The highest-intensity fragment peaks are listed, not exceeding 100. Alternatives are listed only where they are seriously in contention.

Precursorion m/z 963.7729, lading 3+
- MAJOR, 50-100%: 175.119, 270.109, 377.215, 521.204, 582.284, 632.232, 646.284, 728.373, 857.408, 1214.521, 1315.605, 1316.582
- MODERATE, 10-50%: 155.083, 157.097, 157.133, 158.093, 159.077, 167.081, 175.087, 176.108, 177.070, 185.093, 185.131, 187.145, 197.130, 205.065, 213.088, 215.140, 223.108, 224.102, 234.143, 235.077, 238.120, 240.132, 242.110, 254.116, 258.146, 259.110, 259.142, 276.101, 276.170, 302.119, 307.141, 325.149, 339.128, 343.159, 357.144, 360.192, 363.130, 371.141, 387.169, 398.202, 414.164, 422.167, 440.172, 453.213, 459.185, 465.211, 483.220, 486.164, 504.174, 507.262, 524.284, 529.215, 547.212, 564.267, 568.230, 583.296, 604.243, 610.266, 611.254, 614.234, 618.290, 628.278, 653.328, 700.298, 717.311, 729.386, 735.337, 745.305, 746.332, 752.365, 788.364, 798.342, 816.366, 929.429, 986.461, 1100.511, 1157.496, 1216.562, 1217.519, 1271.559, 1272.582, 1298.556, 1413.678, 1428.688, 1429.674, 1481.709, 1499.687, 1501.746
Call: M[+15.9949]GPSSAVPGDSM[+15.9949]QLAITGGNEEGFFTTR
Est. probability: 0.98
Mods: oxidation on M1 and oxidation on M12; Formula: C121H189N33O45S2; Calculated mass: 2888.2957 Da; Precursor error: +0.4 ppm; Protein: Isoform C of Fibulin-1 (FBLN1, P23142-4); Location: 606-633; Protein's organism: Homo sapiens
Ion assignments:
175.12 → y1+ +R
276.17 → y2+ +T
377.22 → y3+ +T
524.28 → y4+ +F
728.37 → y6+ +GF
857.41 → y7+ +E
986.46 → y8+ +E
1100.51 → y9+ +N
1214.52 → y11+ +GG
1315.61 → y12+ +T
1428.69 → y13+ +I
1499.69 → y14+ +A
205.07 → b2+ +M[+15.9949]G
302.12 → b3+ +P
547.21 → b6+ +SSA
646.28 → b7+ +V
158.09 → y1-NH3+
259.14 → y2-NH3+
360.19 → y3-NH3+
507.26 → y4-NH3+
653.33 → y5-H2O+
1298.56 → y12-NH3+
1481.71 → y14-H2O+
238.12 → b3-CH4SO+
325.15 → b4-CH4SO+
371.14 → b4-H2O+
483.22 → b6-CH4SO+
529.22 → b6-H2O+
628.28 → b7-H2O+
177.07 → a2+
618.29 → a7+
258.15 → int SAV
270.11 → int PGD
357.14 → int PGDS
453.21 → int GFFT
504.17 → int PGDSM[+15.9949]
632.23 → int PGDSM[+15.9949]Q

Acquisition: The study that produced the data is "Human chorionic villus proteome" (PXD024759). Origin (species): Homo sapiens. The sample: material: chorionic villus. Proteins were proteolysed with trypsin. Spectra were acquired on Q Exactive.